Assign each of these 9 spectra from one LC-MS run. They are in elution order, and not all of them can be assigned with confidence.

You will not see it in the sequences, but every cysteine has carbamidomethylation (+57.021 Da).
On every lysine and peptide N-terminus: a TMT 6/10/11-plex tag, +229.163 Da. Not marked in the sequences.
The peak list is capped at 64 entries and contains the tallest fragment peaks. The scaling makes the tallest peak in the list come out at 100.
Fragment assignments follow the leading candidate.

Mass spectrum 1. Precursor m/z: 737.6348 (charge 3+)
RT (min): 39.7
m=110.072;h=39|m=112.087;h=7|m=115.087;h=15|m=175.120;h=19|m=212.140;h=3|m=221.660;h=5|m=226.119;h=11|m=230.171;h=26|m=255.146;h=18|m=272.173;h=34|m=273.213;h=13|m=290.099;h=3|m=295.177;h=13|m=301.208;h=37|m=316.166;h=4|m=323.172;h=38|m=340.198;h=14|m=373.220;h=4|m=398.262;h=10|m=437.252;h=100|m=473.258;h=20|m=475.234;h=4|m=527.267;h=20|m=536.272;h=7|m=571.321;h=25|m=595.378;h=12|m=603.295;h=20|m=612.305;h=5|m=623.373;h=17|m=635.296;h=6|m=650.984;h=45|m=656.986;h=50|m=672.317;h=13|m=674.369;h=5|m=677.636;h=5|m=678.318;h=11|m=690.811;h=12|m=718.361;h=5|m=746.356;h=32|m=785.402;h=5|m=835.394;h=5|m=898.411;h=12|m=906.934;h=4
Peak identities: 175.120 = y1; 272.173 = y2; 373.220 = y3; 571.321 = y5; 301.208 = b1; 473.258 = b3; 746.356 = b6; 255.146 = y2-NH3; 527.267 = y9-H3PO4^2; 273.213 = a1; 718.361 = a6; 112.087 = imm R-NH3; 230.171 = cleaved tag
Putative peptide: AGDSADM[+15.9949]S[+79.9663]PCRS[+79.9663]PTTPR - 0.95
Calculated mass: 2209.8737 Da
Share of listed intensity explained: 35%
Taxon: Mus musculus

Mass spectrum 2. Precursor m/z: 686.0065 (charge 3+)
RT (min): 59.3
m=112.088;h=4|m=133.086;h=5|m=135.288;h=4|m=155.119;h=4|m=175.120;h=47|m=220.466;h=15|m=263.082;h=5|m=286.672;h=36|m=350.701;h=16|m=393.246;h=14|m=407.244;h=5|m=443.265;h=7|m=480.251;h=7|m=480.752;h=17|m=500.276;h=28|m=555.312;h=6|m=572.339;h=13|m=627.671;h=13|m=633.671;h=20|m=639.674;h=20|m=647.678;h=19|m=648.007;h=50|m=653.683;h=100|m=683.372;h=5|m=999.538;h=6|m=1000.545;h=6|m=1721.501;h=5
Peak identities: 175.120 = y1; 572.339 = b3; 286.672 = b3^2; 350.701 = b4^2; 407.244 = b5^2; 999.538 = b7; 500.276 = b7^2; 480.251 = y8-H3PO4^2; 555.312 = b3-NH3; 683.372 = b4-NH3; 112.088 = imm R-NH3; 1000.545 = b7 iso1
Putative peptide: RADQLADESLES[+79.9663]TRR - 0.40; alternatively RADQLADES[+79.9663]LESTRR - 0.30; alternatively RADQLADESLEST[+79.9663]RR - 0.15
These differ only in where the modification sits.
Taxon: Mus musculus

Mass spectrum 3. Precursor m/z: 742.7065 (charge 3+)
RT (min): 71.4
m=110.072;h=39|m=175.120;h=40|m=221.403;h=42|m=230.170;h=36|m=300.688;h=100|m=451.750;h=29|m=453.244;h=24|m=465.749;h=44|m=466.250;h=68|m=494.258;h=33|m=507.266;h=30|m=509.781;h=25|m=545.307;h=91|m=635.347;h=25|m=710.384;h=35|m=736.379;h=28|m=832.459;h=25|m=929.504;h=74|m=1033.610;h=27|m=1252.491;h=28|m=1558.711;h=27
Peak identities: 175.120 = y1; 545.307 = y5; 832.459 = y8; 929.504 = y9; 300.688 = b3^2; 465.749 = b6^2; 507.266 = b7-H3PO4^2; 230.170 = cleaved tag
Putative peptide: RVDSNET[+79.9663]VSPSSLPSSVR - 0.55; alternatively RVDSNETVS[+79.9663]PSSLPSSVR - 0.35
These differ only in where the modification sits.
Taxon: Mus musculus

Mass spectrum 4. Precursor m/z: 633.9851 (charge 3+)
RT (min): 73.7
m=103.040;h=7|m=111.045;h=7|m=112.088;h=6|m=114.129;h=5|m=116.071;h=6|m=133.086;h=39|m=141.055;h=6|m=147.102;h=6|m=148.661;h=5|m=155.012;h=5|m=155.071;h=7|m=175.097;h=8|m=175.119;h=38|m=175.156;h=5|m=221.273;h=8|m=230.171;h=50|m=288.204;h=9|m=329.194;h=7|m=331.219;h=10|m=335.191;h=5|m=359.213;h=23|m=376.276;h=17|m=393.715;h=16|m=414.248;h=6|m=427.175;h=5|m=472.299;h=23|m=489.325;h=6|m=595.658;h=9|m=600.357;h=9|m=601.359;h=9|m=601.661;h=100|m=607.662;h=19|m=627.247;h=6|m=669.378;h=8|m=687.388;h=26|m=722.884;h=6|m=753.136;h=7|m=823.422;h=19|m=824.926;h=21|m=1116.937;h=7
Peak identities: 175.119 = y1; 288.204 = y2; 359.213 = b1; 472.299 = b2; 600.357 = b3; 687.388 = b4; 414.248 = y4-H3PO4; 329.194 = y6-H3PO4^2; 393.715 = y7-H3PO4^2; 669.378 = b4-H2O; 331.219 = a1; 112.088 = imm R-NH3; 230.171 = cleaved tag
Putative peptide: EIQSITDESRGS[+79.9663]IR - 0.65; alternatively EIQSITDES[+79.9663]RGSIR - 0.35
These differ only in where the modification sits.
Taxon: Mus musculus

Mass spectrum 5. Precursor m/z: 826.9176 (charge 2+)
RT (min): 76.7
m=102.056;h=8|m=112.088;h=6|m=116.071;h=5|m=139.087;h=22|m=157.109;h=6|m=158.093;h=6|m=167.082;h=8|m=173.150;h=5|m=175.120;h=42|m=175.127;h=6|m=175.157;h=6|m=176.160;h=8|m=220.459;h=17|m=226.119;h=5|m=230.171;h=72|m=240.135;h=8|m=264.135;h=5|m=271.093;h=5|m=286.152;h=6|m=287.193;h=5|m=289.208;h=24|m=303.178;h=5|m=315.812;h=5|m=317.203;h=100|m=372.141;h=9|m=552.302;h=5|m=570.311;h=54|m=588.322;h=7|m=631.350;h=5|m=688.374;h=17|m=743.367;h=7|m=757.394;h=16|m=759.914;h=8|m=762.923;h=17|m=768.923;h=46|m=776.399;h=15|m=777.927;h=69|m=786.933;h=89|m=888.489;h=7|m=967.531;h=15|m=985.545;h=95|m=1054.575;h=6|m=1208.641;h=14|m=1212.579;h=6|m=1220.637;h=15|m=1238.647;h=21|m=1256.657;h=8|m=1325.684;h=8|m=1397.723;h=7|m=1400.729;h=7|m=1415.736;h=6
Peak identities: 175.120 = y1; 303.178 = y2; 631.350 = y5; 688.374 = y6; 888.489 = y8; 985.545 = y9; 317.203 = b1; 157.109 = y1-H2O; 158.093 = y1-NH3; 286.152 = y2-NH3; 967.531 = y9-H2O; 1054.575 = y10-H3PO4; 1238.647 = y12-H3PO4; 570.311 = b4-H3PO4; 289.208 = a1; 777.927 = precursor-H3PO4^2; 112.088 = imm R-NH3; 230.171 = cleaved tag
Putative peptide: SPSS[+79.9663]PSLGSLQQR - 0.95
Calculated mass: 1651.8134 Da
Share of listed intensity explained: 58%
Taxon: Mus musculus

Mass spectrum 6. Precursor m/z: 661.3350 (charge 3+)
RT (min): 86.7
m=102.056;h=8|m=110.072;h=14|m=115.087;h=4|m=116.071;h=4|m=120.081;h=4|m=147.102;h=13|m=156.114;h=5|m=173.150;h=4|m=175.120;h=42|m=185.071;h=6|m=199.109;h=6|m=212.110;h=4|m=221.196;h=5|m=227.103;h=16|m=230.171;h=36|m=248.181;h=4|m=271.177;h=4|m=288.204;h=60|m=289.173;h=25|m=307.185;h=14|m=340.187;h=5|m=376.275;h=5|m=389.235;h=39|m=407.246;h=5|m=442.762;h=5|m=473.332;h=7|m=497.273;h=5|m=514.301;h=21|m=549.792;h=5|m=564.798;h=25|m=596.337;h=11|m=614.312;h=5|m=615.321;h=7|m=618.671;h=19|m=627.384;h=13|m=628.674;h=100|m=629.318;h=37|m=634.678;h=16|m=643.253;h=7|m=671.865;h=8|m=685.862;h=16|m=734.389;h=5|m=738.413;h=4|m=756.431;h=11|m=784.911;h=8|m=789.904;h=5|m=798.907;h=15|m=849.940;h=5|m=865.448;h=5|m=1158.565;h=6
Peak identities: 175.120 = y1; 288.204 = y2; 514.301 = y4; 627.384 = y5; 756.431 = y6; 1158.565 = y10; 271.177 = y2-NH3; 497.273 = y4-NH3; 738.413 = y6-H2O; 307.185 = b4-H3PO4^2; 564.798 = b9-H3PO4^2; 629.318 = b10-H3PO4^2; 685.862 = b11-H3PO4^2; 734.389 = b12-H3PO4^2; 798.907 = b13-H3PO4^2; 628.674 = precursor-H3PO4^3; 199.109 = internal-PE-CO; 227.103 = internal-PE; 340.187 = internal-ELP; 102.056 = imm E; 230.171 = cleaved tag
Putative peptide: AS[+79.9663]SRIGETDELPEIR - 0.50; alternatively ASS[+79.9663]RIGETDELPEIR - 0.45
These differ only in where the modification sits.
Taxon: Mus musculus

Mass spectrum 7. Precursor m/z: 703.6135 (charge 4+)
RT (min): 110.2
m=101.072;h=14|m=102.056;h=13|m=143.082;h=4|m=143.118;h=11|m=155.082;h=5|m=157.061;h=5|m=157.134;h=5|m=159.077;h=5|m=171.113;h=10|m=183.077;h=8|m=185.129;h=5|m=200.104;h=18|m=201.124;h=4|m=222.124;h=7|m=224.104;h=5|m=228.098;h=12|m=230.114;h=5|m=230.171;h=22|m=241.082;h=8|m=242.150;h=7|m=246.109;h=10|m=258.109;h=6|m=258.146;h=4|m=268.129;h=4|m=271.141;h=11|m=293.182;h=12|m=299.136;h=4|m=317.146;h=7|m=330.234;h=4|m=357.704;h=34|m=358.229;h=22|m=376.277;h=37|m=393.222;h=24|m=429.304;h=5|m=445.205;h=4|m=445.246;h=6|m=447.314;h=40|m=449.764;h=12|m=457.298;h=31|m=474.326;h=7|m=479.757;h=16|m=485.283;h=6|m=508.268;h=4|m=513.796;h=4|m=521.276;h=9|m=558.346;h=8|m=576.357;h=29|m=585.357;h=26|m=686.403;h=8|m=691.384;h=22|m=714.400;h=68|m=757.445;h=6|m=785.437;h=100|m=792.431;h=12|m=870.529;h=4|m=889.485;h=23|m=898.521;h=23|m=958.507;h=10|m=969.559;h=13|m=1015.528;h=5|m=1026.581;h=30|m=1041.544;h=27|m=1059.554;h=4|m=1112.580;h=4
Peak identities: 376.277 = y1; 447.314 = y2; 576.357 = y3; 691.384 = y4; 792.431 = y5; 889.485 = y6; 445.246 = y6^2; 358.229 = b1; 457.298 = b2; 585.357 = b3; 714.400 = b4; 785.437 = b5; 898.521 = b6; 969.559 = b7; 1026.581 = b8; 558.346 = y3-H2O; 958.507 = y7-H3PO4; 479.757 = y7-H3PO4^2; 1059.554 = y8-H3PO4; 330.234 = a1; 429.304 = a2; 686.403 = a4; 757.445 = a5; 870.529 = a6; 143.082 = internal-AA; 143.118 = internal-GI-CO; 157.134 = internal-AI-CO; 159.077 = internal-SA; 171.113 = internal-GI; 185.129 = internal-AI; 200.104 = internal-AQ; 201.124 = internal-IS; 228.098 = internal-SSA-H2O; 230.114 = internal-SAA; 242.150 = internal-IAG; 246.109 = internal-SSA; 258.109 = internal-QE; 258.146 = internal-GIS; 271.141 = internal-AAQ; 317.146 = internal-SSAA; 101.072 = imm Q; 102.056 = imm E; 230.171 = cleaved tag
Putative peptide: QVQEAIAGISSAAQATS[+79.9663]PTDEAK - 0.98
Calculated mass: 2810.4105 Da
Share of listed intensity explained: 79%
Taxon: Mus musculus

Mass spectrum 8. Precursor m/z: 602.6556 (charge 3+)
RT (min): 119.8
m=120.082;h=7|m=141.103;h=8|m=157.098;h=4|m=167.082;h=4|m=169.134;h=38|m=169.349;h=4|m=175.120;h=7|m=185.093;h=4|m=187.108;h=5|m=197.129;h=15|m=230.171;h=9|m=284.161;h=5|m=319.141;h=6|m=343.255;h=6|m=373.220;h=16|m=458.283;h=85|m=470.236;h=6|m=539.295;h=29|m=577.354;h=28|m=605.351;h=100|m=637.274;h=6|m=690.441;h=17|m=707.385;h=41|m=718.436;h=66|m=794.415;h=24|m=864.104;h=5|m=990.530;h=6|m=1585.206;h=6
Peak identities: 175.120 = y1; 373.220 = y3; 637.274 = y5; 319.141 = y5^2; 343.255 = b1; 458.283 = b2; 605.351 = b3; 718.436 = b4; 539.295 = y5-H3PO4; 707.385 = y7-H3PO4; 794.415 = y8-H3PO4; 577.354 = a3; 690.441 = a4; 157.098 = internal-SP-CO; 167.082 = internal-SP-H2O; 169.134 = internal-PV-CO; 185.093 = internal-SP; 187.108 = internal-VS; 197.129 = internal-PV; 284.161 = internal-PVS; 120.082 = imm F; 230.171 = cleaved tag
Putative peptide: IDFIPVSPAPS[+79.9663]PTR - 0.98
Calculated mass: 1804.9327 Da
Share of listed intensity explained: 94%
Taxon: Mus musculus

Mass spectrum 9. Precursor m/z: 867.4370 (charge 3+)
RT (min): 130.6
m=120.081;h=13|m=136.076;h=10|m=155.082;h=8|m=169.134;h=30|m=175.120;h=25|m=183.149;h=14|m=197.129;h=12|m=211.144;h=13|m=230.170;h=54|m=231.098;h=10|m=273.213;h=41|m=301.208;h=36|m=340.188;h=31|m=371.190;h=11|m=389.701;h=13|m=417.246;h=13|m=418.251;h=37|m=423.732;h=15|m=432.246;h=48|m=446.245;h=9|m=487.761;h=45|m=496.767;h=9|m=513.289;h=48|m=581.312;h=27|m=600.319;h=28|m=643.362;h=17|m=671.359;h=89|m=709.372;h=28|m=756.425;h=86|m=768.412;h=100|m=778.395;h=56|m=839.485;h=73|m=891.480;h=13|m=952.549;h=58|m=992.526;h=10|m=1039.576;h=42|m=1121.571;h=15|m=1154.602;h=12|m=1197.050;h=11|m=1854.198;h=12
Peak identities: 175.120 = y1; 417.246 = y3; 756.425 = y6; 952.549 = y8; 1039.576 = y9; 1154.602 = y10; 418.251 = b2; 581.312 = b3; 709.372 = b4; 778.395 = b5-H3PO4; 891.480 = b6-H3PO4; 992.526 = b7-H3PO4; 1121.571 = b8-H3PO4; 340.188 = internal-PLE; 136.076 = imm Y; 230.170 = cleaved tag
Putative peptide: TSYQS[+79.9663]LTELNDSPVPLELER - 0.99
Calculated mass: 2599.2621 Da
Share of listed intensity explained: 42%
Taxon: Mus musculus

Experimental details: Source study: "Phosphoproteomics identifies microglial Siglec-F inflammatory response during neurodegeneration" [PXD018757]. The sample originates from Mus musculus. Sample details: method: TMT labelled, phosphopeptide enrichment, LC-MS/MS. Protein cleavage by trypsin. For these spectra the fragmentation method was HCD.